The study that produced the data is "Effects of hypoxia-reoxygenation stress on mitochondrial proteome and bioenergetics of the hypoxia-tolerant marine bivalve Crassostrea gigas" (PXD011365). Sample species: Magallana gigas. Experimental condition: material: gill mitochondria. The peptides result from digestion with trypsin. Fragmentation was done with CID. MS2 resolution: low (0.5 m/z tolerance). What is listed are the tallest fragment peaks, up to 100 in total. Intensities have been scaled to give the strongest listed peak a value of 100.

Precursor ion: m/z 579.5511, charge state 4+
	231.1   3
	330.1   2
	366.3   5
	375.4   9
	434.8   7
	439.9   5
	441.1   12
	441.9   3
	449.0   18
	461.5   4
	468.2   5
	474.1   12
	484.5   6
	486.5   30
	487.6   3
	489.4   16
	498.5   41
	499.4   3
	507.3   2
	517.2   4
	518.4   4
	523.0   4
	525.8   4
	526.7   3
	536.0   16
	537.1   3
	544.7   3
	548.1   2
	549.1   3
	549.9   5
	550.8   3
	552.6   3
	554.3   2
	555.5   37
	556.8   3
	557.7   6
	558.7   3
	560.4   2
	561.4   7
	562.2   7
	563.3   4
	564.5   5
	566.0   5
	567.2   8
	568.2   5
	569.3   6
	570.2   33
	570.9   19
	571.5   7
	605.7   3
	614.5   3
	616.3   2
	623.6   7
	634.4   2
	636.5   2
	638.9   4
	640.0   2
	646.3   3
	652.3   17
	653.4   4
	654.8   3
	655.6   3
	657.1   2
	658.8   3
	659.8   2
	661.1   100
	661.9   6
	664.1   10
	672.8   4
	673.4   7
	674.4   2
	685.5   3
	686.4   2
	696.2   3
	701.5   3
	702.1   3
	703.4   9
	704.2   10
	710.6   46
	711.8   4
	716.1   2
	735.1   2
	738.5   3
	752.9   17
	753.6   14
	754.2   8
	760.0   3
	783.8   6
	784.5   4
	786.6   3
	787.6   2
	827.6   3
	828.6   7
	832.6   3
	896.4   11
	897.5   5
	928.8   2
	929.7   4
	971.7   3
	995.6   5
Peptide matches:
#1 GLHISGSPFVYSVGQLSSGGTHK	near certain, 99%
Modified residues: none | Molecular formula: C103H159N29O32 | Monoisotopic mass: 2314.1706 Da | Intensity explained: 50% | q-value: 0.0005 | Neutral mass: 2314.175 Da | Residues the ladder does not order: L2-S7, Y11-S12, G14-K23
Fragment assignments:
486.5 y10²⁺
536.0 y11²⁺
661.1 y13²⁺
441.1 y13³⁺
710.6 y14²⁺
474.1 y14³⁺
555.5 y16³⁺
753.6 y22³⁺
652.3 b7
375.4 b8²⁺
896.4 b9
449.0 b9²⁺
498.5 b10²⁺
489.4 b10-H2O²⁺
664.1 b13-H2O²⁺ or y20-H2O³⁺
653.4 b7 isotope